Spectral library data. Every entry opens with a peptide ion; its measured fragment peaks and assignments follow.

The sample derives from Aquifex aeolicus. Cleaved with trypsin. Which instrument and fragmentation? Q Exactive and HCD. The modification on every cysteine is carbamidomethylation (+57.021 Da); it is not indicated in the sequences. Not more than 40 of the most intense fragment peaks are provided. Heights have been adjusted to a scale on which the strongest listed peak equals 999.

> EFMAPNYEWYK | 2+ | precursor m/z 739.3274
    (159.091, 110) <immonium W>
    (186.124, 121)
    (199.179, 98)
    (201.123, 160)
    (212.103, 100) <int. PN>
    (214.118, 93)
    (223.155, 92)
    (231.112, 155)
    (237.122, 105)
    (243.134, 110)
    (244.093, 98)
    (249.123, 564) <a2>
    (251.151, 87)
    (259.108, 107) <b2-H2O>
    (277.118, 672) <b2>
    (316.130, 130) <int. EW>
    (375.167, 87) <int. PNY>
    (390.148, 352) <b3-H2O>
    (408.157, 130) <b3>
    (496.254, 120) <y3>
    (500.233, 145) <y7++>
    (502.250, 158)
    (504.208, 124) <int. PNYE>
    (597.817, 155)
    (690.284, 121) <b6>
    (779.372, 92)
    (780.376, 98)
    (788.364, 100) <y5>
    (858.447, 100)
    (878.443, 89)
    (902.398, 93) <y6>
    (935.452, 89)
    (949.465, 118)
    (950.460, 295)
    (999.455, 999) <y7>
    (1048.523, 111)
    (1057.570, 88)
    (1063.535, 193)
    (1070.492, 350) <y8>
    (1201.533, 170) <y9>
ID confidence: 99%

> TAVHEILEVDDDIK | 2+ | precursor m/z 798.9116
    (173.092, 99) <b2>
    (175.119, 180)
    (201.124, 91)
    (226.119, 65)
    (227.103, 74)
    (229.118, 109)
    (230.527, 73)
    (260.197, 477) <y2>
    (316.642, 75)
    (373.281, 177)
    (381.221, 89)
    (409.216, 134) <b4>
    (426.165, 999)
    (445.278, 71)
    (488.311, 252)
    (505.267, 109)
    (511.257, 295)
    (527.272, 81)
    (538.260, 106) <b5>
    (539.249, 450)
    (624.337, 154)
    (651.350, 118) <b6>
    (652.341, 227)
    (653.332, 161)
    (663.339, 154) <y11++>
    (663.838, 254)
    (723.023, 79)
    (764.427, 121) <b7>
    (788.869, 96)
    (789.379, 178)
    (839.427, 137)
    (893.476, 87) <b8>
    (976.479, 136)
    (1059.555, 140) <y9>
    (1188.616, 167) <y10>
    (1323.418, 97)
ID confidence: 99%

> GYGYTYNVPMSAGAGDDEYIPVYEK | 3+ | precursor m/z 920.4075
    (169.133, 73) <int. VP-CO>
    (193.097, 75) <a2>
    (197.128, 93) <int. VP>
    (201.105, 59) <int. PM-CO>
    (229.099, 55) <int. PM>
    (258.145, 57) <y2-H2O>
    (276.155, 82) <y2>
    (278.114, 65) <b3>
    (316.133, 56) <int. PMS>
    (367.235, 55)
    (439.220, 254) <y3>
    (466.303, 56)
    (489.235, 74) <int. PVYE>
    (635.339, 999) <y5>
    (687.281, 103) <b6-H2O>
    (748.423, 164) <y6>
    (773.401, 68)
    (784.306, 57)
    (789.393, 62)
    (802.300, 109) <b7-NH3>
    (842.414, 128)
    (883.371, 62)
    (900.388, 76) <b8-H2O>
    (901.372, 153) <b8-NH3>
    (902.386, 70)
    (911.494, 144) <y7>
    (918.392, 144) <b8>
    (931.345, 94)
    (953.492, 95)
    (954.489, 120)
    (1017.484, 156)
    (1018.484, 201)
    (1040.534, 63) <y8>
    (1142.566, 66)
    (1155.563, 74) <y9>
    (1182.557, 53)
    (1207.498, 64)
    (1270.574, 56) <y10>
    (1327.611, 139) <y11>
    (1455.664, 73) <y13>
ID confidence: 99%